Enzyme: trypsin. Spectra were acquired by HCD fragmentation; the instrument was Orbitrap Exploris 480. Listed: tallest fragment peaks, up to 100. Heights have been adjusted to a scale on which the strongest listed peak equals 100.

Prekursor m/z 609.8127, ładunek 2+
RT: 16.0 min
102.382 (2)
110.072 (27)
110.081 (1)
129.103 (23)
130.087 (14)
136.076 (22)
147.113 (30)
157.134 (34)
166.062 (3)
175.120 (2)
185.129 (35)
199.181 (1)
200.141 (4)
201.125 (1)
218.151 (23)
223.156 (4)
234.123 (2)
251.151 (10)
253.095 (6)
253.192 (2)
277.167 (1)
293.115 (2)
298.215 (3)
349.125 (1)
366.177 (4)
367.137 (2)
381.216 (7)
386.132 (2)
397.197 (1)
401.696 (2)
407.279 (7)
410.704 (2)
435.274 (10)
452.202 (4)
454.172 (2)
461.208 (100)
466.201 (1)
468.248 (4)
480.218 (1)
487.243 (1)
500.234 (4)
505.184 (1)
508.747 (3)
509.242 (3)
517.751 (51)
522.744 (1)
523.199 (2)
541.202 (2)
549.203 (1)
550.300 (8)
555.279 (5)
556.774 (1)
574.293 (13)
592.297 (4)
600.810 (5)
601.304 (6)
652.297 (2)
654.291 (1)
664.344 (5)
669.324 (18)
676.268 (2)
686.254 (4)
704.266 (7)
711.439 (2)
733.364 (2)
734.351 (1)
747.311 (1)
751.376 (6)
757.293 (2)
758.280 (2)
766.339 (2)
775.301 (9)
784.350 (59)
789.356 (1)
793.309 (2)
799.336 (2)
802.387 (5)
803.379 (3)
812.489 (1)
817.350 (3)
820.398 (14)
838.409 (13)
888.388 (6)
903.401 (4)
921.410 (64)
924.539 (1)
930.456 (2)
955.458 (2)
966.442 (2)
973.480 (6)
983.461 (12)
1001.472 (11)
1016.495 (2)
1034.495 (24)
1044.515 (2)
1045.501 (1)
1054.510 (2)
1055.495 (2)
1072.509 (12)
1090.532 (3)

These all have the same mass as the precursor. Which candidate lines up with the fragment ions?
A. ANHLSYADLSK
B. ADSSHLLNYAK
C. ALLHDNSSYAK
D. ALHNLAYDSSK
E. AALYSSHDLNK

C, namely ALLHDNSSYAK.

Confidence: 0.99
Peaks accounted for: imm H (110.072), y1-H2O (129.103), y1-NH3 (130.087), imm Y (136.076), y1 (147.113), a2 (157.134), b2 (185.129), y2-H2O (200.141), y2-NH3 (201.125), y2 (218.151), int LH-CO (223.156), int LH (251.151), int HD (253.095), b3 (298.215), int LHD (366.177), int HDN (367.137), y3 (381.216), a4 (407.279), b8-H2O 2+ (410.704), b4 (435.274), y8-H2O 2+ (452.202), int HDNS (454.172), y8 2+ (461.208), y4 (468.248), y9-H2O 2+ (508.747), y9-NH3 2+ (509.242), y9 2+ (517.751), b5 (550.300), y5 (555.279), y10 2+ (574.293), p-H2O 2+ (600.810), p-NH3 2+ (601.304), y6-NH3 (652.297), b6 (664.344), y6 (669.324), b7-H2O (733.364), b7-NH3 (734.351), b7 (751.376), y7-H2O (766.339), y7 (784.350), b8-H2O (820.398), b8 (838.409), y8-H2O (903.401), y8 (921.410), a9 (973.480), b9-H2O (983.461), b9 (1001.472), y9 (1034.495), a10 (1044.515), b10 (1072.509)